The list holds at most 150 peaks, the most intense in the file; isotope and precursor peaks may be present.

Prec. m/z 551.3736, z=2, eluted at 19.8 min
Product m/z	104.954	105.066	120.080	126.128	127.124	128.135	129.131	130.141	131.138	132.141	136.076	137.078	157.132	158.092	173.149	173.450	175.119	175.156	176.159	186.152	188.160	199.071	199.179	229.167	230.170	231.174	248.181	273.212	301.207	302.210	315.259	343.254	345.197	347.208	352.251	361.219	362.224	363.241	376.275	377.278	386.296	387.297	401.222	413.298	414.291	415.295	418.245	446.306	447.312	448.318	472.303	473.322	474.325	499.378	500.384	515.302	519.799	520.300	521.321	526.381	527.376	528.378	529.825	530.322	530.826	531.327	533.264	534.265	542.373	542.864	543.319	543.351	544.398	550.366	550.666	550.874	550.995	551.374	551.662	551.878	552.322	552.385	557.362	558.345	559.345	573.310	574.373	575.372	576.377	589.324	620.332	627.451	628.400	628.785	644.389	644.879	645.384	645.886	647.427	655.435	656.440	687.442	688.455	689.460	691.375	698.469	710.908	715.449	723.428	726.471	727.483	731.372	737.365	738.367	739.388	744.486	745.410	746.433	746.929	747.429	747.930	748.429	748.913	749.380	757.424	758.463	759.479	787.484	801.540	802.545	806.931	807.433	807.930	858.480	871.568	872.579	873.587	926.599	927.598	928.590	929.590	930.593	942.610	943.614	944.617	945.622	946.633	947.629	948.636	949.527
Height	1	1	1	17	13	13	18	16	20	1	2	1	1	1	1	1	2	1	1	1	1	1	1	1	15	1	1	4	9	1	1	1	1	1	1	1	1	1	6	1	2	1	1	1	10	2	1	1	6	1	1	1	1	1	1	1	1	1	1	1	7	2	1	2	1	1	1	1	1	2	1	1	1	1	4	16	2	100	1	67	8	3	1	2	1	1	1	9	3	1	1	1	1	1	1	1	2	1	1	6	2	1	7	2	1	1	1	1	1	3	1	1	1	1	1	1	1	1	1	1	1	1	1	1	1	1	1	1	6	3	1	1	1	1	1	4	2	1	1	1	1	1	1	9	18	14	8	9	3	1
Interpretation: unknown
Measured neutral mass: 1100.733 Da

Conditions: The sample analysed here came from Arabidopsis thaliana. Digestion protease: trypsin. Acquisition: HCD on Q Exactive.